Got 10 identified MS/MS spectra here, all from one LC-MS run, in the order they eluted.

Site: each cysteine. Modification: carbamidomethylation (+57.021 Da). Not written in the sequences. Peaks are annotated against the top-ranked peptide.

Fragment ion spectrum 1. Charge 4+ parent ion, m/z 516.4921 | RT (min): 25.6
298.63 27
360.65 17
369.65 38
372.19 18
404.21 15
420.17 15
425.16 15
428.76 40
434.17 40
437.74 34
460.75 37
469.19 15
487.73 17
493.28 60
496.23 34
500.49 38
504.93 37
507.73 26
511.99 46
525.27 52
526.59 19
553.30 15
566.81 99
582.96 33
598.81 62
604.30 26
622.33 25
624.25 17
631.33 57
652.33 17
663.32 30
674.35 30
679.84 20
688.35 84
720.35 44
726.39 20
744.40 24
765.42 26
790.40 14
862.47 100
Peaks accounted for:
566.81	y(9)-CH4SO(2+)
688.35	y(11)-CH4SO(2+)
598.81	y(9)(2+)
493.28	y(8)-CH4SO(2+)
631.33	y(10)-CH4SO(2+)
525.27	y(8)(2+)
511.99	p-H2O(4+)
720.35	y(11)(2+)
434.17	b(7)(2+)
428.76	y(7)-CH4SO(2+)
369.65	b(6)(2+)
460.75	y(7)(2+)
663.32	y(10)(2+)
604.30	y(14)(3+)
360.65	b(6)-H2O(2+)
624.25	b(5)
469.19	b(4)-H2O
404.21	y(6)(2+)
425.16	b(7)-H2O(2+)
Call: DHSFHNEFEISEM(+15.99)LRR [90%]
Elemental formula: C88H131N27O29S

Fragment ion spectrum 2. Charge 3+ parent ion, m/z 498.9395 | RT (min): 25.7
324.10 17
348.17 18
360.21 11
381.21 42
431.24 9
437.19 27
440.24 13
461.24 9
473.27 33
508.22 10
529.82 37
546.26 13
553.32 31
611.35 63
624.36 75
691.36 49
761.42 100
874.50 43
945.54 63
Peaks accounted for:
761.42	y(6)
624.36	y(5)
611.35	y(10)(2+)
945.54	y(8)
691.36	y(11)(2+)
874.50	y(7)
381.21	y(6)(2+)
529.82	y(9)(2+)
473.27	y(8)(2+)
553.32	y(4)
437.19	b(3)
440.24	y(3)
508.22	int. CYLA
Call: LCYLALHALQHR [99%]
Elemental formula: C67H107N21O16S

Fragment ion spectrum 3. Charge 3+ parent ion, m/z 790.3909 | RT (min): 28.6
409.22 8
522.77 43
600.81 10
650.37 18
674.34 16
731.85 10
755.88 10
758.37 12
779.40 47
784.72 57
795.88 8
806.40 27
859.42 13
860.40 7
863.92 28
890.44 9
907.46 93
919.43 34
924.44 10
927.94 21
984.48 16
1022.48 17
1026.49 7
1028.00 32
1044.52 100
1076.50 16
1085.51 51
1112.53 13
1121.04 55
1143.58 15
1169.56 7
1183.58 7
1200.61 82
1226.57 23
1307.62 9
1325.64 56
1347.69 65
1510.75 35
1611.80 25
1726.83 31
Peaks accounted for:
1044.52	y(8)
907.46	y(7)
1200.61	y(10)
1347.69	y(11)
784.72	p-NH3(3+)
1325.64	b(12)
1121.04	y(19)(2+)
1085.51	y(18)(2+)
779.40	y(6)
522.77	y(8)(2+)
1510.75	y(12)
919.43	y(15)-NH3(2+)
1028.00	y(17)(2+)
1726.83	y(14)
863.92	y(14)(2+)
806.40	y(13)(2+)
1611.80	y(13)
1226.57	b(11)
927.94	y(15)(2+)
650.37	y(5)
1022.48	b(9)
984.48	y(16)(2+)
674.34	y(11)(2+)
1076.50	y(18)-H2O(2+)
1143.58	y(9)
859.42	b(8)
1112.53	y(19)-NH3(2+)
758.37	b(7)
731.85	b(13)(2+)
755.88	y(12)(2+)
924.44	b(16)(2+)
600.81	y(10)(2+)
890.44	y(7)-NH3
1307.62	b(12)-H2O
409.22	y(3)
795.88	b(14)(2+)
1169.56	b(10)
860.40	b(15)(2+)
1183.58	y(10)-NH3
Call: KADSLQDTYFGVHQEQLYAR [99%]
Elemental formula: C105H157N29O34

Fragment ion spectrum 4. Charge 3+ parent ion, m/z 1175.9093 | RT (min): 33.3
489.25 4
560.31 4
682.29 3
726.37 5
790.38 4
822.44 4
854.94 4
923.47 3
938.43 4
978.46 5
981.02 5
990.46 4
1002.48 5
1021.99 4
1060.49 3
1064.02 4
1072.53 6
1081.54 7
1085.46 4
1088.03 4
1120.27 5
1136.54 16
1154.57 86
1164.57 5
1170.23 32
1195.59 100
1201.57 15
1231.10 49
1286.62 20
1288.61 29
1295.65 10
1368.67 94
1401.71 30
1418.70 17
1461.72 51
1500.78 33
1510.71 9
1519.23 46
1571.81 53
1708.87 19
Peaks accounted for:
1195.59	y(22)(2+)
1368.67	y(25)(2+)
1154.57	b(23)-NH3(2+)
1571.81	y(14)
1461.72	y(27)(2+)
1231.10	y(23)(2+)
1519.23	y(28)(2+)
1500.78	y(13)
1170.23	p-NH3(3+)
1401.71	y(12)
1288.61	y(11)
1286.62	y(24)-NH3(2+)
1708.87	y(15)
1136.54	b(11)
1201.57	y(10)
1510.71	y(28)-NH3(2+)
1081.54	y(20)(2+)
1072.53	y(20)-H2O(2+)
1002.48	y(18)(2+)
854.94	y(15)(2+)
822.44	y(7)
560.31	y(5)
489.25	b(5)
790.38	b(8)
923.47	y(16)(2+)
Call: GKGM(+15.99)VDSVFQAPMGTGTHHAVLSSYEYVSQGLR [99%]
Elemental formula: C153H237N43O49S2

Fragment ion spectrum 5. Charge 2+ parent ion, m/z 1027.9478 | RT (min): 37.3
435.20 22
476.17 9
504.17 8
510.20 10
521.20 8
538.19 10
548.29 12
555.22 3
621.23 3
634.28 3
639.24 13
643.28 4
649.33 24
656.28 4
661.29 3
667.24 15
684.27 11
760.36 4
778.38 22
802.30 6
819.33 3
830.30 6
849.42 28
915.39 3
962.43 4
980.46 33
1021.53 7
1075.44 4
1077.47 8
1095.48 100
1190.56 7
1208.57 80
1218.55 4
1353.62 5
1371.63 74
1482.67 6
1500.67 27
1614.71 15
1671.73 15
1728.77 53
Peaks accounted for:
1095.48	y(9)
1208.57	y(10)
1371.63	y(11)
1728.77	y(15)
980.46	y(8)
849.42	y(7)
1500.67	y(12)
649.33	y(5)
778.38	y(6)
435.20	y(3)
1671.73	y(14)
667.24	b(6)-NH3
1614.71	y(13)
548.29	y(4)
684.27	b(6)
538.19	b(5)-NH3
1077.47	y(9)-H2O
1190.56	y(10)-H2O
1482.67	y(12)-H2O
830.30	b(7)-NH3
1353.62	y(11)-H2O
1075.44	b(9)
962.43	y(8)-H2O
760.36	y(6)-H2O
555.22	b(5)
Call: YYGGNEYIDMAETLCQK [99%]
Elemental formula: C89H131N21O31S2

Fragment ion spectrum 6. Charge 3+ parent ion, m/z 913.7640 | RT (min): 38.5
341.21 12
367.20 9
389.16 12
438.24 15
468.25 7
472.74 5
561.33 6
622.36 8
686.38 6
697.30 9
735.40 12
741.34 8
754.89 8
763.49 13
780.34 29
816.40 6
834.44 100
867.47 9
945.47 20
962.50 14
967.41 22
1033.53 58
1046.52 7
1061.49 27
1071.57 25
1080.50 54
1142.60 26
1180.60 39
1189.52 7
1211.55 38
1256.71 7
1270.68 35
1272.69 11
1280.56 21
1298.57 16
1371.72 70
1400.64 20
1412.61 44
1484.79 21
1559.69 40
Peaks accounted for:
834.44	y(8)
1033.53	y(10)
1080.50	b(10)
1412.61	b(13)
1559.69	b(14)
1180.60	y(11)
1211.55	b(11)
780.34	b(14)(2+)
967.41	b(9)
1280.56	b(12)-H2O
945.47	y(9)-NH3
1298.57	b(12)
438.24	y(4)
962.50	y(9)
622.36	y(6)
468.25	int. PDALA
472.74	y(9)-H2O(2+)
Call: GEVVSNHDELMSNFFAQPDALAYGK [99%]
Elemental formula: C121H179N31O40S

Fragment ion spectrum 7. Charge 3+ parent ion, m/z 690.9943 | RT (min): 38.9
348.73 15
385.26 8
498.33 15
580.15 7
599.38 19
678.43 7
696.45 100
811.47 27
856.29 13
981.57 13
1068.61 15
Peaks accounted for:
696.45	y(6)
811.47	y(7)
599.38	y(5)
1068.61	y(10)
348.73	y(6)(2+)
498.33	y(4)
856.29	b(7)
981.57	y(9)
385.26	y(3)
678.43	y(6)-H2O
Call: YLCSGCDFSGLDPTLIPR [90%]
Elemental formula: C90H139N23O29S2

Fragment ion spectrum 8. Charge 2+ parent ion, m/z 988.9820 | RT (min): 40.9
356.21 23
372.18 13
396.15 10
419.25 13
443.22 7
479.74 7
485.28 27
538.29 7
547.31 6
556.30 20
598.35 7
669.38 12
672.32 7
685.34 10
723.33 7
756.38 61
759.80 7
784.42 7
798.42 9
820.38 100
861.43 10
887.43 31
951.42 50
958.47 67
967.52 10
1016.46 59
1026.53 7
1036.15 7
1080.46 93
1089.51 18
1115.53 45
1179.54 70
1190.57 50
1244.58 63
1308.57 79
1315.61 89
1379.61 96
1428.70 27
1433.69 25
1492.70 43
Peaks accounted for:
820.38	y(7)
1379.61	y(12)
1080.46	y(9)
1315.61	y(12)-CH4SO
1308.57	y(11)
1179.54	y(10)
1244.58	y(11)-CH4SO
756.38	y(7)-CH4SO
1016.46	y(9)-CH4SO
951.42	y(8)
1115.53	y(10)-CH4SO
1492.70	y(13)
887.43	y(8)-CH4SO
1428.70	y(13)-CH4SO
372.18	int. ELE
669.38	b(6)
598.35	b(5)
1026.53	b(9)
723.33	y(6)
Call: LELELAEVEMPGLM(+15.99)ACR [98%]
Elemental formula: C83H141N21O28S3

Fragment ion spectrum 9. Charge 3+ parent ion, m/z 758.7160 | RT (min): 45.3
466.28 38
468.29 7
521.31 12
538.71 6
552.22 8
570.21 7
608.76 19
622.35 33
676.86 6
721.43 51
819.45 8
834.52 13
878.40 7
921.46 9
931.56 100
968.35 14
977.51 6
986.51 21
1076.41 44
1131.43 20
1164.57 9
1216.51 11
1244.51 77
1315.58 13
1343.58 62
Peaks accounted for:
931.56	y(9)
1244.51	b(10)
1343.58	b(11)
721.43	y(7)
1076.41	b(8)
466.28	y(9)(2+)
622.35	y(6)
1315.58	a(11)
834.52	y(8)
521.31	y(5)
1216.51	a(10)
570.21	int. DWMH
538.71	b(8)(2+)
Call: LYDDWMHDPAVPIVTGFLGK [90%]
Elemental formula: C107H156N24O29S

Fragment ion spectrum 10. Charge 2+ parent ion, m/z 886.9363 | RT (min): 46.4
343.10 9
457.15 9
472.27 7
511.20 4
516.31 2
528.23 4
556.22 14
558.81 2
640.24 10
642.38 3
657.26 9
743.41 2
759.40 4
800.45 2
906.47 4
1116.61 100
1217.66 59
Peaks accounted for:
1116.61	y(9)
1217.66	y(10)
556.22	b(5)
640.24	b(6)-NH3
343.10	b(3)
657.26	b(6)
457.15	b(4)
906.47	y(7)
759.40	y(6)
558.81	y(9)(2+)
516.31	y(4)
Call: (-17.03)-QACNVTPLFNELIDR [99%]
Elemental formula: C77H121N21O25S

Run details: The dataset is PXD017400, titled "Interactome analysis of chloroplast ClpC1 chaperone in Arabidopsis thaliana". Species of origin: Arabidopsis thaliana. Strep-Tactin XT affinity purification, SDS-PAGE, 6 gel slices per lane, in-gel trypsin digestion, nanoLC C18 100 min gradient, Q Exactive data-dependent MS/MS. Recorded for this sample: material: rosette leaf, StrepTactin affinity eluate. Proteins were proteolysed with trypsin. Which instrument? Q Exactive.